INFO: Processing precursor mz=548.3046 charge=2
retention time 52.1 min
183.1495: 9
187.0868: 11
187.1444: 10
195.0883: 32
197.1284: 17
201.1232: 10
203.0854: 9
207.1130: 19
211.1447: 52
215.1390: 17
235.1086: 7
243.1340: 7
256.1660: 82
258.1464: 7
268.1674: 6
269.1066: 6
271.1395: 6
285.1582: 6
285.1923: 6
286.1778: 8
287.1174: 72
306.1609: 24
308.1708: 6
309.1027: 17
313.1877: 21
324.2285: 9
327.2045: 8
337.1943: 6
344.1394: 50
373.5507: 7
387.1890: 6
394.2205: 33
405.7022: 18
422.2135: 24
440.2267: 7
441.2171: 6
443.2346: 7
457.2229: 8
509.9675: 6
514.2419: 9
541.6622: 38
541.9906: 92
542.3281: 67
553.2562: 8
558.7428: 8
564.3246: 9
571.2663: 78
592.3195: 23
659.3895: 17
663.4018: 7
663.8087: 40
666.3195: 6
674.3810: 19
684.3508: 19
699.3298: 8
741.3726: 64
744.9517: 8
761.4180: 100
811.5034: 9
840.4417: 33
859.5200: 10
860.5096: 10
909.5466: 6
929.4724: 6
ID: VGVVGIGGLGHM
Reliability: confident, 99%
Next best: none
Molecular formula: C48H82N14O13S
Monoisotopic mass: 1094.5906 Da
Error: +3.6 ppm
Share of listed intensity explained: 34%
Bonds covered: 8 of 11
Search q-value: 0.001
Neutral mass: 1094.595 Da
Peptide ends: one end was not made by the enzyme
Peak assignments:
m/z 256.17: b3
m/z 269.11: y2-H2O
m/z 285.16: int GIGG
m/z 287.12: y2
m/z 308.17: int LGH
m/z 313.19: int GVVG
m/z 327.20: int VGIG
m/z 344.14: y3
m/z 457.22: y4
m/z 514.24: y5
m/z 571.27: y6
m/z 684.35: y7
m/z 741.37: y8
m/z 840.44: y9

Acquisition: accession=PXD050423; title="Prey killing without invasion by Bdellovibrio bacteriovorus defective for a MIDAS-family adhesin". Experimental condition: organism: Escherichia coli prey with Bdellovibrio bacteriovorus predator; strain: B. bacteriovorus HD100 Δbd0875 on E. coli S17-1; material: empty bdelloplasts enriched by Percoll gradient; genotype: predator deletion of bd0875 (MIDAS adhesin). Protein digestion was performed with trypsin. The spectra come from Q Exactive, and fragmentation was by HCD.